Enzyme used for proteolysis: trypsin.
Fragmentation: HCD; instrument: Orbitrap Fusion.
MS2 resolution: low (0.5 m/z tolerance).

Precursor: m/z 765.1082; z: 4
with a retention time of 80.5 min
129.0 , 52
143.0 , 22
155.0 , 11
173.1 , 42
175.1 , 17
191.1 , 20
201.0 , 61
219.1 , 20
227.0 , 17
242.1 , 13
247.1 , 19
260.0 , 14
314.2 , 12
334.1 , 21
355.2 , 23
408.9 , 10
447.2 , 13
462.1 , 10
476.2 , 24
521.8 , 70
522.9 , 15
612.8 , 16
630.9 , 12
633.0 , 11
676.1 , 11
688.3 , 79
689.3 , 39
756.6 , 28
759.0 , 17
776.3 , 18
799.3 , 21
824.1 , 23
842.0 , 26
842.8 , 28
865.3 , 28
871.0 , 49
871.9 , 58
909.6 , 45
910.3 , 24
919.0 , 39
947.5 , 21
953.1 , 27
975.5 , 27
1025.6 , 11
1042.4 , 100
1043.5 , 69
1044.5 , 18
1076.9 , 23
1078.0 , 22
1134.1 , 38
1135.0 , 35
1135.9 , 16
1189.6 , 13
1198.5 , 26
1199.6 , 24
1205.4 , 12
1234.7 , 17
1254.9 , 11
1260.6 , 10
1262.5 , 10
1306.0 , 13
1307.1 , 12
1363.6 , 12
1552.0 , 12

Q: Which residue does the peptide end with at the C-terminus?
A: Arginine [R].

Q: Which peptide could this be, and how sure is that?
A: LSMDSGAENGFLHFYQSMPEKPDTTVR, high, 99%

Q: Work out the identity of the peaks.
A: 175.1: y1; 476.2: y4; 688.3: y6; 408.9: y7++; 1042.4: y9; 521.8: y9++; 1260.6: y11; 630.9: y11++; 776.3: y13++; 612.8: y15+++; 975.5: y16++; 1076.9: y18++; 1134.1: y19++; 756.6: y19+++; 1198.5: y20++; 1262.5: y22++; 1306.0: y23++; 871.0: y23+++; 1363.6: y24++; 953.1: y25+++; 201.0: b2; 447.2: b4; 1189.6: y20-H2O++; 314.2: b3-H2O; 1205.4: b12-NH3; 173.1: a2; 799.3: y7-NH3 or y20+++; 909.6: y24+++ or y15-H2O++; 689.3: y6 13C; 1043.5: y9 13C